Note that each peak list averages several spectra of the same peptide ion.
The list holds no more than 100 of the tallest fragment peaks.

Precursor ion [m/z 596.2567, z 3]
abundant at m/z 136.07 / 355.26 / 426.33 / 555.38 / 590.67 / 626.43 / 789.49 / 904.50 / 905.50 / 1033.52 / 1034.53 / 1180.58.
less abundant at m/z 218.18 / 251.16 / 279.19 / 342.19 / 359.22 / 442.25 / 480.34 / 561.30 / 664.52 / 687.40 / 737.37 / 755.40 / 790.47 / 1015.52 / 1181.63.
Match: DQDTFFEDYAEAHAK (very high)
Elemental formula: C79H107N19O29
Calculated mass: 1785.7482 Da
Share of listed intensity explained: 90%
Bond coverage: 11 of 14
Residues the ladder does not order: D1-D3, A14-K15
Fragment matches: immonium Y at 136.07 | y2 at 218.18 | b3-NH3 at 342.19 | y3 at 355.26 | b3 at 359.22 | y4 at 426.33 | b4-H2O or b7++ at 442.25 | y5 at 555.38 | y6 at 626.43 | y11++ at 664.52 | b6-NH3 at 737.37 | y7 at 789.49 | y7 isotope at 790.47 | y8 at 904.50 | y8 isotope at 905.50 | y9-H2O at 1015.52 | y9 at 1033.52 | y9 isotope at 1034.53 | y10 at 1180.58 | y10 isotope at 1181.63

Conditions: Species: Zea mays. For these spectra the fragmentation method was HCD. Fragments were measured at unit resolution, so match them within 0.5 m/z.